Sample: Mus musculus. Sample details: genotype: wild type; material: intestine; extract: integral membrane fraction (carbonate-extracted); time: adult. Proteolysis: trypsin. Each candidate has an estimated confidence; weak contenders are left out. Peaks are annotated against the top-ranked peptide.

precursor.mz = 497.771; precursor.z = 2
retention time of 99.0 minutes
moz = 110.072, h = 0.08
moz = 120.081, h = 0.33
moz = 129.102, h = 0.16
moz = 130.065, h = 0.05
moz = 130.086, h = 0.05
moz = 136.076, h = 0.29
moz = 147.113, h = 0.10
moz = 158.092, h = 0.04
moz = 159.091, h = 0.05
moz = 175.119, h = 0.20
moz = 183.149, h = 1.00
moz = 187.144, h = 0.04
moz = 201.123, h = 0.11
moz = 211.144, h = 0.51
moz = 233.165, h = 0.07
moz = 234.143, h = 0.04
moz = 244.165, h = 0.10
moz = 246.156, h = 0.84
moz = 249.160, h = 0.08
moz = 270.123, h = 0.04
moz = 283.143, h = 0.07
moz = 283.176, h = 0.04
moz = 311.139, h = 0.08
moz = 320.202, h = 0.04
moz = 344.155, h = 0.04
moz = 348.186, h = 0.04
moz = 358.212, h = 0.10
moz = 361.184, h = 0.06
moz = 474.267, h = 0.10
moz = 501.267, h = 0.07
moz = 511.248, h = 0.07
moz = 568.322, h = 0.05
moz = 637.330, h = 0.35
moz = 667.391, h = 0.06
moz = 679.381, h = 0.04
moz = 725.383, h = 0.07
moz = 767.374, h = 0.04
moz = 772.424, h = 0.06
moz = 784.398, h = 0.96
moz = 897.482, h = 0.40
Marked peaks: y1 +R = 175.119; y2 +A = 246.156; y3 +D = 361.184; y4 +L = 474.267; y5 +Y = 637.330; y6 +F = 784.398; y7 +L = 897.482; b2 +PL = 211.144; b3 +F = 358.212; y1-NH3 = 158.092; y3-NH3 = 344.155; y6-NH3 = 767.374; a2 = 183.149; FY-CO internal = 283.143; FY internal = 311.139; Imm-F = 120.081; Imm-Y = 136.076
Rank 1: PLFYLDAR
How sure: 99%
Modifications: none
Calculated mass: 993.5284 Da
Intensity explained: 78%
Bond coverage: 7 of 7
Source protein: Long-chain fatty acid transport protein 4 (Slc27a4, Q91VE0)
Position in protein: 614-621
Taxon: Mus musculus
Observed mass: 993.527 Da